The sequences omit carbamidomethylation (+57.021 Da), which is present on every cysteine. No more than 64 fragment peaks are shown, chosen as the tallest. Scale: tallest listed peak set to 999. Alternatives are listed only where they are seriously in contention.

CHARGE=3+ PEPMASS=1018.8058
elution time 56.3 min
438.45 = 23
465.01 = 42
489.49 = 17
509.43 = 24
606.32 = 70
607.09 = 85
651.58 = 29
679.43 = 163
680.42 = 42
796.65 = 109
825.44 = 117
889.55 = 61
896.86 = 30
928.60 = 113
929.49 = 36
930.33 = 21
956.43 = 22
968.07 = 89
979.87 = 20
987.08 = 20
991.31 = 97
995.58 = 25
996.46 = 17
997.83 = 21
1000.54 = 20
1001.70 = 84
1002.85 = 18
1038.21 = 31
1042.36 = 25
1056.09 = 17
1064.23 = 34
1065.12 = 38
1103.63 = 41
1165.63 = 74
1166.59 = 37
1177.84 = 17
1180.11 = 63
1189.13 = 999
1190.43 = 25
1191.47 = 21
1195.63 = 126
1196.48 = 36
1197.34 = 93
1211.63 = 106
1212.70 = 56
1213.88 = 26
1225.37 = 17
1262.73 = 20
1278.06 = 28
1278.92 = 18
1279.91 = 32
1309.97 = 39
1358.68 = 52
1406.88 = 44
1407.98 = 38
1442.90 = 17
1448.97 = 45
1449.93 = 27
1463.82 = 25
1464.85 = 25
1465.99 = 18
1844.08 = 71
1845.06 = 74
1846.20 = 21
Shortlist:
- GLP(+15.99)GPP(+15.99)GAP(+15.99)GPQGFQGPPGEPGEP(+15.99)GGSGPMGPR (prob. 0.30)
- something else (prob. 0.70)
Neutral mass: 3053.396 Da
Peaks accounted for:
m/z 928.60: y10
m/z 1211.63: y13
m/z 796.65: y17++
m/z 991.31: y21++
m/z 438.45: b5
m/z 679.43: b8
m/z 1406.88: b15
m/z 1463.82: b16
m/z 1844.08: b20
m/z 1064.23: b23++
m/z 680.42: b8 isotope
m/z 929.49: y10 isotope
m/z 1212.70: y13 isotope
m/z 1407.98: b15 isotope
m/z 1464.85: b16 isotope
m/z 1845.06: b20 isotope

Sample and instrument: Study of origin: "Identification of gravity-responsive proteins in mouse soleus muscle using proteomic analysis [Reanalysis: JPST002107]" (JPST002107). The sample analysed here came from Mus musculus. Digestion protease: trypsin. The peptides were measured on LTQ Orbitrap Elite. Fragment tolerance: 0.5 m/z.